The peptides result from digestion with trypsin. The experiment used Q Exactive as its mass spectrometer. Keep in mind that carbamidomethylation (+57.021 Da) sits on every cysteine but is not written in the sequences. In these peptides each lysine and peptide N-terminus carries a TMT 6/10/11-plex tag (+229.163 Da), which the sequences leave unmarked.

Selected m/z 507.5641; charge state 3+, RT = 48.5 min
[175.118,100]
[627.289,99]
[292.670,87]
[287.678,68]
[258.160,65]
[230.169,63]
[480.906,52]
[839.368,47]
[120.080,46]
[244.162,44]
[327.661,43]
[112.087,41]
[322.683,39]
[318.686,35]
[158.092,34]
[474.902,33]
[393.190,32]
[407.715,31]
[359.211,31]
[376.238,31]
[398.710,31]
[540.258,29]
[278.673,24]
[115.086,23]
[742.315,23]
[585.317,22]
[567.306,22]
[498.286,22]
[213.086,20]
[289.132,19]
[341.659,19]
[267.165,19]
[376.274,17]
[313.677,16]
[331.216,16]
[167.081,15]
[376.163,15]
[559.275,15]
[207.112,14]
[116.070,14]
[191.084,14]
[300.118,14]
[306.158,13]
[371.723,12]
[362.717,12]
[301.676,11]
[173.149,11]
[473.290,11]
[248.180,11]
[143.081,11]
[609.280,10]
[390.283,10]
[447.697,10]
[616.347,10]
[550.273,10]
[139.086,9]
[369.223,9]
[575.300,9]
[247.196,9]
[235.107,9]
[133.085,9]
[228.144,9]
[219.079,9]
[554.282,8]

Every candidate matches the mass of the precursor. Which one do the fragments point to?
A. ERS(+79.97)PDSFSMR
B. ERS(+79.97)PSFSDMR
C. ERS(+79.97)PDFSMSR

ERS(+79.97)PDSFSMR, choice A.

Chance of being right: 0.99
Identified fragments: [(112.087, "Imm-R-NH3"), (120.080, "Imm-F"), (158.092, "y1-NH3"), (175.118, "y1"), (191.084, "int SM-CO"), (207.112, "int SF-CO"), (213.086, "int PD"), (219.079, "int SM"), (230.169, "tag ion"), (235.107, "int SF"), (258.160, "b2++"), (289.132, "y2-NH3"), (292.670, "b3-H3PO4++"), (300.118, "int PDS"), (306.158, "y2"), (331.216, "a1"), (341.659, "b3++"), (359.211, "b1"), (376.163, "y3-NH3"), (393.190, "y3"), (398.710, "b5-H3PO4++"), (447.697, "b5++"), (474.902, "precursor-H3PO4+++"), (498.286, "b2-NH3"), (540.258, "y4"), (559.275, "b8-H3PO4++"), (609.280, "y5-H2O"), (627.289, "y5"), (742.315, "y6"), (839.368, "y7")]